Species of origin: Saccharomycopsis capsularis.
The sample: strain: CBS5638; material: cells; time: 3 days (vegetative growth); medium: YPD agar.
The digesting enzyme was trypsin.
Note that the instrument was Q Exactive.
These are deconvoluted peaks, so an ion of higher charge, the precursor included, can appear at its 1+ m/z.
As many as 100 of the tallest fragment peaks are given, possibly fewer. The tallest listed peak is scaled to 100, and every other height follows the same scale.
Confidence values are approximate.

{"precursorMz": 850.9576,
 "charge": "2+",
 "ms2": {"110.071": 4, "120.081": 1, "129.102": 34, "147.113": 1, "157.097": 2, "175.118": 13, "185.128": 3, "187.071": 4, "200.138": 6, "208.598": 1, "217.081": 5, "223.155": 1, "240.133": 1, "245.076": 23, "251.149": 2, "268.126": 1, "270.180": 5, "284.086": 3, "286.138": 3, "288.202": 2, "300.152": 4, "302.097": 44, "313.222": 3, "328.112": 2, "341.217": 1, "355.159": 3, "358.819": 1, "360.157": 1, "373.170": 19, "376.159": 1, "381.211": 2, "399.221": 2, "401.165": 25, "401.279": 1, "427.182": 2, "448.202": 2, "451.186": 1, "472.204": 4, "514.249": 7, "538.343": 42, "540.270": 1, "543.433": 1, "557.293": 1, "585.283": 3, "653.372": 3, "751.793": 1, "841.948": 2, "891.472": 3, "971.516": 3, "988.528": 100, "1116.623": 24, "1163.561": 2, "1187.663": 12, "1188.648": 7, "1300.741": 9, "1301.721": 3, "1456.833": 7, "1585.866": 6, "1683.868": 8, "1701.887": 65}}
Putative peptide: DEGVLAKPTHDHIIR 0.99
Error: +0.0 ppm
Matched intensity: 78%
Cleavages seen: 12 of 14
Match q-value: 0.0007
Source protein: Ornithine aminotransferase (DASC09_019330, A0AAV5QID6)
Position in protein: 386-400
Precursor neutral mass: 1699.901 Da
Matched peaks:
* 110.071 = H immonium
* 129.102 = int(GV-28)
* 157.097 = int(GV)
* 175.118 = y1
* 185.128 = int(LA)
* 187.071 = int(EG)
* 200.138 = int(AK)
* 217.081 = a2
* 223.155 = int(HI-28)
* 245.076 = b2
* 251.149 = int(HI)
* 268.126 = int(EGV-18)
* 270.180 = int(GVL)
* 284.086 = b3-18
* 286.138 = int(EGV)
* 288.202 = y2
* 302.097 = b3
* 313.222 = int(LAK)
* 341.217 = int(GVLA)
* 373.170 = a4
* 399.221 = int(EGVL)
* 401.165 = b4
* 514.249 = b5
* 538.343 = y4
* 557.293 = a6
* 585.283 = b6
* 653.372 = y5
* 841.948 = prec-18^2+
* 891.472 = y7
* 988.528 = y8
* 1116.623 = y9
* 1163.561 = b11
* 1187.663 = y10
* 1300.741 = y11
* 1456.833 = y13
* 1585.866 = y14